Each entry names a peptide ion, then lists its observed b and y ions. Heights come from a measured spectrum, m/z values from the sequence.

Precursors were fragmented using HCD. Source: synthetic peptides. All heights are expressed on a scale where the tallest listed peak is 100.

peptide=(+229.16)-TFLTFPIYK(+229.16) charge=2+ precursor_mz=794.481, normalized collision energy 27
[749.476, 100] (y4)
[839.486, 63] (b5)
[591.370, 37] (b3)
[896.544, 36] (y5)
[692.418, 35] (b4)
[997.592, 30] (y6)
[331.218, 23] (b1)
[376.276, 23] (y1)
[478.286, 20] (b2)
[539.339, 18] (y2)
[1257.745, 16] (y8)
[1110.676, 13] (y7)
[1049.623, 11] (b7)
[1212.687, 7] (b8)

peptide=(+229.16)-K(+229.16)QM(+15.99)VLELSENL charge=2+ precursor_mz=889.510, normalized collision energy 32
[602.362, 100] (b6++)
[658.904, 54] (b7++)
[702.420, 35] (b8++)
[766.942, 33] (b9++)
[823.963, 33] (b10++)
[537.841, 28] (b5++)
[246.145, 19] (y2)
[587.428, 14] (b1)
[1203.717, 10] (b6)
[715.487, 6] (b2)
[961.591, 6] (b4)
[862.522, 5] (b3)
[1074.675, 5] (b5)
[1316.801, 4] (b7)
[132.102, 3] (y1)
[462.219, 3] (y4)
[375.187, 2] (y3)
[575.304, 2] (y5)
[817.430, 2] (y7)
[1403.833, 2] (b8)
[1532.876, 1] (b9)

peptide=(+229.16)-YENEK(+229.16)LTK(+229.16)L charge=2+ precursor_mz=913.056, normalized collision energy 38
[522.276, 100] (b2)
[590.407, 99] (y3)
[393.234, 93] (b1)
[847.508, 85] (b8++)
[489.360, 78] (y2)
[703.492, 68] (y4)
[1122.620, 68] (b5)
[765.362, 59] (b4)
[1235.704, 51] (b6)
[530.878, 49] (y5++)
[652.421, 49] (y7++)
[636.319, 41] (b3)
[1060.749, 39] (y5)
[1303.835, 35] (y7)
[1432.878, 27] (y8)
[716.942, 25] (y8++)
[1336.751, 24] (b7)
[561.813, 22] (b5++)
[618.355, 19] (b6++)
[1189.792, 18] (y6)
[668.879, 17] (b7++)
[595.400, 12] (y6++)